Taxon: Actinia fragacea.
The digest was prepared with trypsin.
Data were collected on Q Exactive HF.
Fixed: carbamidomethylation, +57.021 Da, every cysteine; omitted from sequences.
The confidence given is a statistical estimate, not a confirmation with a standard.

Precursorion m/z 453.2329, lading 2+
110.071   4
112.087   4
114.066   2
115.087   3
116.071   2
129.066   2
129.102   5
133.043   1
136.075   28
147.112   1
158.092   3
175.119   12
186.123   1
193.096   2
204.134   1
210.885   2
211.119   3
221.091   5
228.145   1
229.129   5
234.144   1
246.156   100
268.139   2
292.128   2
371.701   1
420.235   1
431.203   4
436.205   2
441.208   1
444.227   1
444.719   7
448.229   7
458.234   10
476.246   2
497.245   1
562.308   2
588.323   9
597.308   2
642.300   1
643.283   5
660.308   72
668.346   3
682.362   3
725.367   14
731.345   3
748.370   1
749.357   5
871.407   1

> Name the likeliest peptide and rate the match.
YGARPDAR [very strong]

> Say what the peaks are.
112.087: Imm-R-NH3, 129.066: internal-GA, 136.075: Imm-Y, 158.092: y1-NH3, 175.119: y1, 193.096: a2, 221.091: b2, 228.145: y2-H2O, 229.129: y2-NH3, 246.156: y2, 292.128: b3, 371.701: y7++, 420.235: a4, 431.203: b4-NH3, 441.208: y4-NH3, 444.227: precursor-H2O++, 444.719: precursor-NH3++, 448.229: b4, 458.234: y4, 597.308: y5-NH3, 642.300: b6-H2O, 643.283: b6-NH3, 660.308: b6, 668.346: y6-NH3, 725.367: y7-NH3, 731.345: b7

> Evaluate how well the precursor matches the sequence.
Expected m/z 453.2330; deviation -0.3 ppm.

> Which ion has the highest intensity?
What appears at m/z 246.156 is y2, namely the last 2 residues (AR), charge 1+.

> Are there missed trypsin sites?
Missed sites: 0.